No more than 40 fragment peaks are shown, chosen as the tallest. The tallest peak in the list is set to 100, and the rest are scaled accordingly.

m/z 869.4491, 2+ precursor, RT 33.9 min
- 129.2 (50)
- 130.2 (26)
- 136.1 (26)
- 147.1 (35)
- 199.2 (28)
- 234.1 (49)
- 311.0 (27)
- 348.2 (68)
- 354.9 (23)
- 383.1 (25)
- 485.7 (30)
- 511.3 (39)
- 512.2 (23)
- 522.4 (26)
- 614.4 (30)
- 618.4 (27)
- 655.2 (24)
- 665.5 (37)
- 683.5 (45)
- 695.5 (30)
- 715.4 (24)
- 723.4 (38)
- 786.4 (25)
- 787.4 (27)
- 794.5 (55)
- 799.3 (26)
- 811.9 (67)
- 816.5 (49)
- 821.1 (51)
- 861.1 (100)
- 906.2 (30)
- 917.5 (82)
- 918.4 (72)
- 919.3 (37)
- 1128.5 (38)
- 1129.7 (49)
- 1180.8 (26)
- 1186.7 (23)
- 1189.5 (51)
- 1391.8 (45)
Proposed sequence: RGFQEVVTPNVYNSK
Certainty: firm, 99%
Alternative assignments: n/a
PTMs: none
Elemental formula: C77H120N22O24
Error: -0.5 ppm
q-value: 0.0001
Precursor neutral mass: 1736.884 Da
Peak annotations: y1 (147.1), y2 (234.1), y3 (348.2), y4 (511.3), b5 (618.4), b7 (816.5), b8 (917.5), b10 (1128.5), b11++ (614.4), b7-NH3 (799.3), b14-H2O++ (787.4), a1 or y1-H2O (129.2), immonium Y (136.1)

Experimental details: This sample is of Xenopus laevis origin. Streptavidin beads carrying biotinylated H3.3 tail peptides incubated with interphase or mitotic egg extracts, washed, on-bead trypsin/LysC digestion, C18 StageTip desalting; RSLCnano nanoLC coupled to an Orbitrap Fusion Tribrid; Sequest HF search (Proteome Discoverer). Conditions of this sample: material: egg extract; extract: biotinylated H3.3 N-terminal tail peptide pull-down, streptavidin beads. The sample was digested using trypsin. Precursors were fragmented using HCD. Fragments were measured at unit resolution, so match them within 0.5 m/z.